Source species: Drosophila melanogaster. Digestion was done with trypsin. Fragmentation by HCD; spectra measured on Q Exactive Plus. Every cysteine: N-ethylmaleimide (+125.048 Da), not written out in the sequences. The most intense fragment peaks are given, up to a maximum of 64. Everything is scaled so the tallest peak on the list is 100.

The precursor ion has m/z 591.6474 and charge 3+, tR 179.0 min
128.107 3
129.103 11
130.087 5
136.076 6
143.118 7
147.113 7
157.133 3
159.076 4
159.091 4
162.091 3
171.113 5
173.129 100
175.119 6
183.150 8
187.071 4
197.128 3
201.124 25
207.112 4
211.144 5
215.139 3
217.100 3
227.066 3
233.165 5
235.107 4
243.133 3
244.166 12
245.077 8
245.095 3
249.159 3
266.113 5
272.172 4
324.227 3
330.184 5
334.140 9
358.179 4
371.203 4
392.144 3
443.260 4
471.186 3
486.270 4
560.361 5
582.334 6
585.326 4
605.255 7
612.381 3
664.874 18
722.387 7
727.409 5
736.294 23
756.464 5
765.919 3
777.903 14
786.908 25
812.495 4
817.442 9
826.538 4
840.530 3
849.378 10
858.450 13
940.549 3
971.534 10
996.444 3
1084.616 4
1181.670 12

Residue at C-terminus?
K, lysine.

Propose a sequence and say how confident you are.
#1 SLEDFPLLMDKLSHK | 99%

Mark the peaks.
147.113 → y1
371.203 → y3
612.381 → y5
727.409 → y6
858.450 → y7
971.534 → y8
486.270 → y8^2
1084.616 → y9
1181.670 → y10
664.874 → y11^2
722.387 → y12^2
786.908 → y13^2
201.124 → b2
129.103 → y1-H2O
130.087 → y1-NH3
582.334 → y10-H2O^2
777.903 → y13-H2O^2
173.129 → a2
183.150 → int. PL-CO
211.144 → int. PL
215.139 → int. LE-CO
227.066 → int. ED-H2O
243.133 → int. LE
245.077 → int. ED
324.227 → int. PLL
392.144 → int. EDF

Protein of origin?
Exosome complex exonuclease RRP44 (Dis3-RA, I1WYH0), residues 229 to 243 (not unique: other genes encoding it, 1).

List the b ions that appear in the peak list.
b2.

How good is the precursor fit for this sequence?
With a calculated m/z of 591.6466, the error comes to +1.4 ppm.